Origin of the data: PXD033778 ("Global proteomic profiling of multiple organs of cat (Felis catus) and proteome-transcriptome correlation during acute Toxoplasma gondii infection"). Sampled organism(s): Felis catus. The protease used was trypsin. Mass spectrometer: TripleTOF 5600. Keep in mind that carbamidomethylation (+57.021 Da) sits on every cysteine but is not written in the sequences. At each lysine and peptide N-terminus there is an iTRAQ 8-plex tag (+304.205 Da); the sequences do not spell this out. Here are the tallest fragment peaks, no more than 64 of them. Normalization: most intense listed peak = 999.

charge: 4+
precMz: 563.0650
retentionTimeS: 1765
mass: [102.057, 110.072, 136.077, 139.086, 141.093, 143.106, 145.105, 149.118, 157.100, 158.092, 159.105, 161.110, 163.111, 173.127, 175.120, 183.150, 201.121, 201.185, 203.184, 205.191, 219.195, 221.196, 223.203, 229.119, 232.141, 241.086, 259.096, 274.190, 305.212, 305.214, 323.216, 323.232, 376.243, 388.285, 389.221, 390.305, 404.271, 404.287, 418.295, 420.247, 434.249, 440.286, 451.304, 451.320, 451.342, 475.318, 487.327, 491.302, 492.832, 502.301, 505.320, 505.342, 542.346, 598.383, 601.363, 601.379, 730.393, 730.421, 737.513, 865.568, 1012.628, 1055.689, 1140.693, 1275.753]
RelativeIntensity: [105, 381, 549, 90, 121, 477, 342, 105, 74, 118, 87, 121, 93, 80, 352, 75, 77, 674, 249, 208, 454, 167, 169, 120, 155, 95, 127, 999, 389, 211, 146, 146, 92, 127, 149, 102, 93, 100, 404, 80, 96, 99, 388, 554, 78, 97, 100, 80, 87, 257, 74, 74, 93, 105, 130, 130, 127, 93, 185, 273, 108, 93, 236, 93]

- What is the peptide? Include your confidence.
  KQFAGYSEEVLDVR (0.99)

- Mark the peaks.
  - y2, 274.19
- Y immonium, 136.08
- y1, 175.12
- b2, 865.57
- y4, 502.30
- b5, 1140.69
- tag ion, 305.21
- b1, 737.51
- y3, 389.22
- y5, 601.36
- y1-17, 158.09
- b3, 1012.63
- E immonium, 102.06
- b4^2, 542.35
- y6, 730.42

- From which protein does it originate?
  U3 small nucleolar RNA-associated protein 13 C-terminal domain-containing protein (TBL3, A0ABI7WCP7), residues 328 to 341.

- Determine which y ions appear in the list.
  y1, y2, y3, y4, y5 and y6.

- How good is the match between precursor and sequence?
  Referenced to the computed m/z of 563.0651, the error is -0.2 ppm.